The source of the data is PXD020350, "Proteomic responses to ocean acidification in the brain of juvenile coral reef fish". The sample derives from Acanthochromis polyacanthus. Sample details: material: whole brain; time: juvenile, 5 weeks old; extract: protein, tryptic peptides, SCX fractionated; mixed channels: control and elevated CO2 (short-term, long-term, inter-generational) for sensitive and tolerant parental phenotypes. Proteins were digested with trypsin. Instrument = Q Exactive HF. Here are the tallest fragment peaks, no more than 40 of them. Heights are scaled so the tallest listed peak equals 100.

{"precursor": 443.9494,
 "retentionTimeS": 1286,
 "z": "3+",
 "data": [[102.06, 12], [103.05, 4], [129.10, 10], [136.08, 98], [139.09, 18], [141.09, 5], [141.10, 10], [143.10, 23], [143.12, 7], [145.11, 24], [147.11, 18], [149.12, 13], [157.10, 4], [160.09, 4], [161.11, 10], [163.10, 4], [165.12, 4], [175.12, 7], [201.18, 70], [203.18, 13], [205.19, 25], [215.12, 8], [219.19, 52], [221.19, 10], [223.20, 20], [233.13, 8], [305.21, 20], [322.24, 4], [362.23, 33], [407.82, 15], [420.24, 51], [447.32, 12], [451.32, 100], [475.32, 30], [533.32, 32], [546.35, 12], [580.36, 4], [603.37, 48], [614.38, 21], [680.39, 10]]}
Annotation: {"y1 +K[iTRAQ8plex]": 451.32, "y2 +Y": 614.38, "b1 +[iTRAQ8plex]-G": 362.23, "b2 +I": 475.32, "b3 +A": 546.35, "b4 +G": 603.37, "a2": 447.32, "Imm-Y": 136.08, "tag ion": 305.21}
Assignment: [iTRAQ8plex]-GIAGLYK[iTRAQ8plex] (99%)
Mods: an iTRAQ 8-plex tag on the N-terminus and an iTRAQ 8-plex tag on K7
Formula: C48[13C]14H104N14[15N]2O15
Theoretical neutral mass: 1328.8277 Da
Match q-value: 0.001
From protein: Mitochondrial glutamate carrier 1 (A0A3Q1FAF4)
Position in protein: 171-177
Observed mass: 1328.826 Da
Order taken from the database: none